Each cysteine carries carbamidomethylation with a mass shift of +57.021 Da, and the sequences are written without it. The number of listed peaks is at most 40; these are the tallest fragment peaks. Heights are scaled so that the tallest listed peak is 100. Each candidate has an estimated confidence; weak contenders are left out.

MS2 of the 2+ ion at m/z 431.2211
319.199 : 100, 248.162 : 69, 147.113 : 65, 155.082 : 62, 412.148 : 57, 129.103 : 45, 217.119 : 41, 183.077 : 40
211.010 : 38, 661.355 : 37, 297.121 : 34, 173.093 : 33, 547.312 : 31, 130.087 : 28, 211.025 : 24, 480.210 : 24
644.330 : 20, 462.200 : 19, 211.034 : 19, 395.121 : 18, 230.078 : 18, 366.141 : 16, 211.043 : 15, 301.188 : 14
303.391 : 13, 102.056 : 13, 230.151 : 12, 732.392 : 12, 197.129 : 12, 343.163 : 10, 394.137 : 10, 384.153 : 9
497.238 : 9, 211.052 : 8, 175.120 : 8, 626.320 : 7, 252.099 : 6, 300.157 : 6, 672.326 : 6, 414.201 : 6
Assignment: EANDIATK
Probability: 0.99
PTMs: none
Mass error: +4.3 ppm
Intensity explained: 64%
Bonds covered: 6 of 7
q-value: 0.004
Measured neutral mass: 860.428 Da
Order not shown by the fragments: D4-I5
Ion assignments:
102.056  a1
129.103  y1-H2O
130.087  y1-NH3
147.113  y1
173.093  a2
183.077  b2-H2O
230.078  int. ND
230.151  y2-H2O
248.162  y2
297.121  b3-H2O
300.157  int. DIA
301.188  y3-H2O
319.199  y3
343.163  int. NDI
412.148  b4-H2O
414.201  int. ANDI
547.312  y5
644.330  y6-NH3
661.355  y6
732.392  y7

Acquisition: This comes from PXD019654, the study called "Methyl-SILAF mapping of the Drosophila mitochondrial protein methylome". The material is from Drosophila melanogaster. Digestion: trypsin. Fragmented by HCD.